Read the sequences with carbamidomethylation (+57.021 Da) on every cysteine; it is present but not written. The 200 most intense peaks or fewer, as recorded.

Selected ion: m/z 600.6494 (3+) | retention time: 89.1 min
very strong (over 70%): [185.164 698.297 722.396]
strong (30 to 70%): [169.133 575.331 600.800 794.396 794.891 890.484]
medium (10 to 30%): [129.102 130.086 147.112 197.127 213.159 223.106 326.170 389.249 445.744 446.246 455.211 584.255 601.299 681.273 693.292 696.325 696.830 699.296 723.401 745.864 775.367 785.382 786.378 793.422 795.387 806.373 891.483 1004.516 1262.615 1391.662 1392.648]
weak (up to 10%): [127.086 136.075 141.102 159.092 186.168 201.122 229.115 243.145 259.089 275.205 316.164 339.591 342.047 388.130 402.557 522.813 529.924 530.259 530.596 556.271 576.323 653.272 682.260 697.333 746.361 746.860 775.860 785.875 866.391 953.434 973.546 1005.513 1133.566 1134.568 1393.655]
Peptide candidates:
1. VIPVEEENPAFWNKK 0.99
Modifications: none
Molecular formula: C84H126N20O24
Explained intensity: 77%
Observed mass: 1798.926 Da
Marked peaks: 147.112 (y1); 275.205 (y2); 389.249 (y3); 575.331 (y4); 722.396 (y5); 793.422 (y6); 890.484 (y7); 445.744 (y7^2+); 1004.516 (y8); 1133.566 (y9); 1262.615 (y10); 1391.662 (y11); 696.325 (y11^2+); 745.864 (y12^2+); 794.396 (y13^2+); 213.159 (b2); 129.102 (y1-H2O); 130.086 (y1-NH3); 785.382 (y13-H2O^2+); 185.164 (a2); 169.133 (internal PV-CO); 197.127 (internal PV); 201.122 (internal VE-CO); 229.115 (internal VE); 243.145 (internal NK); 259.089 (internal EE); 316.164 (internal PAF); 326.170 (internal PVE); 455.211 (internal PVEE); 584.255 (internal PVEEE); 698.297 (internal PVEEEN); 159.092 (imm. W); 186.168 (a2 M+1); 446.246 (y7^2+ M+1); 696.830 (y11^2+ M+1); 697.333 (y11^2+ M+2); 699.296 (internal PVEEEN M+1); 723.401 (y5 M+1); 746.361 (y12^2+ M+1); 746.860 (y12^2+ M+2); 794.891 (y13^2+ M+1); 795.387 (y13^2+ M+2); 891.483 (y7 M+1); 1005.513 (y8 M+1); 1134.568 (y9 M+1)

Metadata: Study of how the source of dietary protein changes gut microbiota composition and function in mice, using metaproteomics of fecal samples. Conventional and germ-free C57BL/6J mice were fed a series of defined diets (soy, casein, brown rice, yeast, pea, egg white protein at 20% or 40%) for one week each, with feces collected at the end of each week. Experimental condition: strain: C57BL/6J; material: feces; treatment: 20% casein protein diet. Protein digestion was performed with trypsin. Acquired on Q Exactive HF with HCD.